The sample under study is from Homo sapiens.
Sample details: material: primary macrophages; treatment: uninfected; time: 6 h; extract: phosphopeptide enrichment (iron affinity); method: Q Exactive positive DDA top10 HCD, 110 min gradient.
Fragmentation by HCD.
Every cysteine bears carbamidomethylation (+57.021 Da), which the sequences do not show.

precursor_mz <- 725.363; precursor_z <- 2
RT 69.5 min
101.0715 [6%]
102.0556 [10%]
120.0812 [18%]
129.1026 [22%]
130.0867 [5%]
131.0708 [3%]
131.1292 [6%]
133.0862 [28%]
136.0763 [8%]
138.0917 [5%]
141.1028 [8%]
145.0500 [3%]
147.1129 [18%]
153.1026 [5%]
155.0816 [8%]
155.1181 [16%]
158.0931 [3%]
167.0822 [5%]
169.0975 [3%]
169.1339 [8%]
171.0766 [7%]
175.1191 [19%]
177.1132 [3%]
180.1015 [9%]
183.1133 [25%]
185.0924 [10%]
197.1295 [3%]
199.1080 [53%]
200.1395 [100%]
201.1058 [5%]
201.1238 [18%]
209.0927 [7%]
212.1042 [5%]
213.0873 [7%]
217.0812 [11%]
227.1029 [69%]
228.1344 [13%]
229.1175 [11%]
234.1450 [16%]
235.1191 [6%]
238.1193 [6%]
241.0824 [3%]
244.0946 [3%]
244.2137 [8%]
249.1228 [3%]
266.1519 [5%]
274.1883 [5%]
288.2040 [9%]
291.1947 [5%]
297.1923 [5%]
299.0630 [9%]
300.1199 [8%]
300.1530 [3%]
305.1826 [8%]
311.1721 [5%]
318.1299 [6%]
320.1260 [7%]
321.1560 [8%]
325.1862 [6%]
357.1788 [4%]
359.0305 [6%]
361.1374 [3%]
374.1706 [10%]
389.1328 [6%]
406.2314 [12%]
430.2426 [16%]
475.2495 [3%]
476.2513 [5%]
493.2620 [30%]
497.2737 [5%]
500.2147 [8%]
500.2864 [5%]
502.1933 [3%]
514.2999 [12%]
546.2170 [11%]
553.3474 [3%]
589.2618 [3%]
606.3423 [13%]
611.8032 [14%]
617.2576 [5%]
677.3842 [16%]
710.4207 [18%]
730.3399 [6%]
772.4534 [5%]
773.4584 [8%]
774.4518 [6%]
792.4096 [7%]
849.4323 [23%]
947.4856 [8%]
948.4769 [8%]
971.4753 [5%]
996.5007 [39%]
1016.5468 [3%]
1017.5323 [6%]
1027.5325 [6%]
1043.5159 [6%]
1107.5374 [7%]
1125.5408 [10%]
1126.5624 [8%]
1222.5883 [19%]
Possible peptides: {"NLPEFGDAISTASK": "near certain, 99%"}
PTMs: none
Molecular formula: C63H100N16O23
Bonds covered: 12 of 13
Protein: Talin-1 (TLN1, Q9Y490)
Protein's organism: Homo sapiens
Observed mass: 1448.711 Da
Order not fixed by the main ion series: N1-L2
Peak annotations:
E immonium: 102.0556
F immonium: 120.0812
y1-H2O: 129.1026
y1-NH3: 130.0867
y1: 147.1129
a2: 200.1395
b2: 228.1344
y2: 234.1450
int(GDA): 244.0946
a3: 297.1923
int(DAI): 300.1530
y3: 305.1826
int(FGD): 320.1260
b3: 325.1862
int(GDAI): 357.1788
int(PEF): 374.1706
y4: 406.2314
y5-H2O: 475.2495
y5: 493.2620
int(PEFGD): 546.2170
y6: 606.3423
y12²⁺: 611.8032
int(PEFGDA): 617.2576
y7: 677.3842
y8: 792.4096
y9: 849.4323
y10: 996.5007
y11-H2O: 1107.5374
y11: 1125.5408
y12: 1222.5883